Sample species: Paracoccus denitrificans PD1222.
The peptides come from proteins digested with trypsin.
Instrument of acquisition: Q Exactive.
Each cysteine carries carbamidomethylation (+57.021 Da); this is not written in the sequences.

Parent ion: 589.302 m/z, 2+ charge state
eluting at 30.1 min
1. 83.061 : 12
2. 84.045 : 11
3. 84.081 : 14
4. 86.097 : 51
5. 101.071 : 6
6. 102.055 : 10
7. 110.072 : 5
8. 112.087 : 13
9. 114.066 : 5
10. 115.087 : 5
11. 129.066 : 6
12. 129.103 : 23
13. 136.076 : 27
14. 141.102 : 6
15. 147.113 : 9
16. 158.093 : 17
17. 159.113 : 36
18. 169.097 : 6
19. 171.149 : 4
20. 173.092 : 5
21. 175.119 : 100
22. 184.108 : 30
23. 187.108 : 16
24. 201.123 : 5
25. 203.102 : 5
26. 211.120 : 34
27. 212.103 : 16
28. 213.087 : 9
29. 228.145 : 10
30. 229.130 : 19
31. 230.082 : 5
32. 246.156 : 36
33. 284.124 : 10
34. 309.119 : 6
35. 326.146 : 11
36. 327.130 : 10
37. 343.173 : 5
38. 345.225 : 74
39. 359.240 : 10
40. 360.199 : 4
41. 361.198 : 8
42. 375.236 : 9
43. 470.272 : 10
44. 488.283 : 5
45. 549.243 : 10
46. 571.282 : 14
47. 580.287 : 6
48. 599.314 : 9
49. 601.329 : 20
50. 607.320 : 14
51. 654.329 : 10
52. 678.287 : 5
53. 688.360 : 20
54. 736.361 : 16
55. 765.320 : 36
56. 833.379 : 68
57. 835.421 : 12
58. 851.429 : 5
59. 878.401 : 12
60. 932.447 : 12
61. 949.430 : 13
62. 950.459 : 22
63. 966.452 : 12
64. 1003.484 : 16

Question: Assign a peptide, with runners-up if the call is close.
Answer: ARDVEFDVAR
Estimated probability: 0.99
Also possible: none found

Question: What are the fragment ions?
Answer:
| m/z | ion |
|---|---|
| 84.045 | immonium E-18 |
| 102.055 | immonium E |
| 112.087 | immonium R-17 |
| 158.093 | y1-17 |
| 175.119 | y1 |
| 211.120 | b2-17 |
| 228.145 | b2 |
| 229.130 | y2-17 |
| 246.156 | y2 |
| 326.146 | b3-17 |
| 343.173 | b3 |
| 345.225 | y3 |
| 571.282 | b5 |
| 607.320 | y5 |
| 736.361 | y6 |
| 833.379 | b7 |
| 932.447 | b8 |
| 950.459 | y8 |
| 1003.484 | b9 |
Likely co-fragmented peptide: ETALSEMQDR, 2+, precursor 590.27. Ions: y4 549.243, y5 678.287, y6 765.320, y7 878.401